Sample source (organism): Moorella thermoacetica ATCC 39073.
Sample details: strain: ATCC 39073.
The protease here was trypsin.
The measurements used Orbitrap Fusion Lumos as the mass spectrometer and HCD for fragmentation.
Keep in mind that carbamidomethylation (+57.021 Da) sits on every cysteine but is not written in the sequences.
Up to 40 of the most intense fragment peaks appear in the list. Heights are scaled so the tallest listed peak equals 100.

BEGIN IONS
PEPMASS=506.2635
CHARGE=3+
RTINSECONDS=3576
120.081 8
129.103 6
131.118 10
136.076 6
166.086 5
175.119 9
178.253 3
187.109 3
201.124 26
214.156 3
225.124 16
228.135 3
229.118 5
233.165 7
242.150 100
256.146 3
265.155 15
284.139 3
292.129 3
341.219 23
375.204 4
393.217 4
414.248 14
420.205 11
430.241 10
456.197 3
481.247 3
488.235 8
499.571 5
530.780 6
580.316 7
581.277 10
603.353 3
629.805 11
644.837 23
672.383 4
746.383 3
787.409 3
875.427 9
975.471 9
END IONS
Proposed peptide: DIEVVFERDPAAR
Chance of being right: 99%
PTMs: none; Formula: C66H105N19O22; Error: +0.3 ppm; Share of listed intensity explained: 25%; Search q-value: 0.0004; Precursor neutral mass: 1515.769 Da; Order not shown by the fragments: D1-I2, F6-D9, P10-A12
Annotated peaks: 201.124 is a2; 644.837 is y11^2+; 414.248 is y4; 175.119 is y1; 120.081 is immonium F; 580.316 is y10^2+; 530.780 is y9^2+; 229.118 is b2; 481.247 is y8^2+
Probable second peptide in the scan: FLPWGMDGGKPGTR, 3+, precursor 506.92. Ions: 430.241 is y4; 672.383 is y7; 787.409 is y8; 975.471 is y10